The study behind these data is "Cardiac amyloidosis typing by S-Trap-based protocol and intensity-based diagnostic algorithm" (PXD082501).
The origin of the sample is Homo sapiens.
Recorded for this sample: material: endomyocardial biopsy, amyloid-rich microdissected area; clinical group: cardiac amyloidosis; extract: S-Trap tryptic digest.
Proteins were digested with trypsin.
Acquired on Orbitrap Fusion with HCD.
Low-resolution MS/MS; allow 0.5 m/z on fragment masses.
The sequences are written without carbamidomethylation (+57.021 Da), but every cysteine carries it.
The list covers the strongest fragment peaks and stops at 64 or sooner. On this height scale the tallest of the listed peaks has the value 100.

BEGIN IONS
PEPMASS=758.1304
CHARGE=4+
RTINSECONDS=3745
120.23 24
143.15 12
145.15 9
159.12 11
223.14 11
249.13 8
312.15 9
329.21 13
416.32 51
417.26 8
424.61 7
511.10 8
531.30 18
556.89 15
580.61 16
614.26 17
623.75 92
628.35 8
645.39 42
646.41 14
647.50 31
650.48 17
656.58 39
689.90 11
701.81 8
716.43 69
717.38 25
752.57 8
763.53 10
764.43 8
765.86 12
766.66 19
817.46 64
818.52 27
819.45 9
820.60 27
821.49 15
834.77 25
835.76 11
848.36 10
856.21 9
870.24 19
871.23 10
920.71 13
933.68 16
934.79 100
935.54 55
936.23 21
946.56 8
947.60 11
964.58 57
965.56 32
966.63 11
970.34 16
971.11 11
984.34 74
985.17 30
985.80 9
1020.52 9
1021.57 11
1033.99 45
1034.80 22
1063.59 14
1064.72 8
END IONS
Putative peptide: SYWK(me)ALGISPFHEHAEVVFTANDSGPR (prob. 80%) / none of these (prob. 20%)
Marked peaks: 120.23: F immonium, 159.12: W immonium, 223.14: a2, 329.21: y3, 416.32: y4, 417.26: y4 13C, 531.30: y5, 623.75: b16^3+, 628.35: y6-NH3, 645.39: y6, 646.41: y6 13C, 650.48: b5, 656.58: b17^3+, 716.43: y7, 717.38: y7 13C, 763.53: b6, 817.46: y8, 818.52: y8 13C, 820.60: b7, 821.49: b7 13C, 834.77: b14^2+, 870.24: b15^2+, 933.68: b8, 934.79: b16^2+, 946.56: y9-H2O, 964.58: y9, 965.56: y9 13C, 984.34: b17^2+, 1020.52: b9, 1033.99: b18^2+, 1063.59: y10, 1064.72: y10 13C